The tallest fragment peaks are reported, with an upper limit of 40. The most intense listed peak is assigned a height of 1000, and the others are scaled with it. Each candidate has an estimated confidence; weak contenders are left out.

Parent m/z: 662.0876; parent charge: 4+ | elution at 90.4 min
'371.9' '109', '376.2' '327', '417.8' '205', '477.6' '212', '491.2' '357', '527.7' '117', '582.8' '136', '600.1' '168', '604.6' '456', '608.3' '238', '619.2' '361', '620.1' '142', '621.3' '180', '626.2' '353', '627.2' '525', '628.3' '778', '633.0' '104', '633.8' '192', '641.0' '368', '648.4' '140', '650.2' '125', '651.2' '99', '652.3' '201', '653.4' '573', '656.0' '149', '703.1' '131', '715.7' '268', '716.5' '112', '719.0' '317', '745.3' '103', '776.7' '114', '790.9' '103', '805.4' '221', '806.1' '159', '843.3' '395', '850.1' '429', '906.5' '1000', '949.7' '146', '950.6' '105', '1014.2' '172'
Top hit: (tmt)-TTEWTEC(cam)HVDPLLSQQDK(tmt)
Confidence: 0.99
Calculated monoisotopic mass: 2644.3209 Da | Mass error: +0.2 ppm | Explained intensity: 32% | Bonds covered: 7 of 17 | Taxon: Mus musculus | Order not fixed by the main ion series: T1-W4, E6-L12, S14-Q15
Marked peaks:
y1: 376.2
y5(2+): 417.8
y2: 491.2
y13(3+): 600.1
y3: 619.2
y3 M+1: 620.1
y14(3+): 633.8
b12(2+): 850.1
b13(2+): 906.5
b15(2+): 1014.2

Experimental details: The sample is from Mus musculus. Proteins were subjected to digestion with trypsin. Which fragmentation method? CID. Fragment tolerance: 0.5 m/z.